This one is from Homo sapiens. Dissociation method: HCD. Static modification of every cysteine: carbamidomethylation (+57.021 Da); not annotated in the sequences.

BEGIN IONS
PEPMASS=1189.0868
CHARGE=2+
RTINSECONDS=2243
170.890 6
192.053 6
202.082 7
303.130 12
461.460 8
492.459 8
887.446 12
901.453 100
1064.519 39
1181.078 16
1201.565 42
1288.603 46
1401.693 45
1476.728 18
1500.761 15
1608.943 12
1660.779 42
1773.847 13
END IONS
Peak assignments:
y(7) 901.453
y(8) 1064.519
y(9) 1201.565
y(10) 1288.603
y(11) 1401.693
y(12) 1500.761
y(13) 1660.779
y(14) 1773.847
y(14)^2+ 887.446
b(2) 202.082
b(3) 303.130
b(13) 1476.728
Ranked matches:
#1 NSTLTSLCVLSHYPFFSTFR - 99%
PTMs: only the fixed ones
Molecular formula: C109H161N27O31S
Precursor mass error: +0.8 ppm
Bond coverage: 10 of 19
Protein match: MAP kinase-activating death domain protein (MADD, Q8WXG6)
Taxon: Homo sapiens
Order not shown by the fragments: N1-S2, L4-S6, P14-R20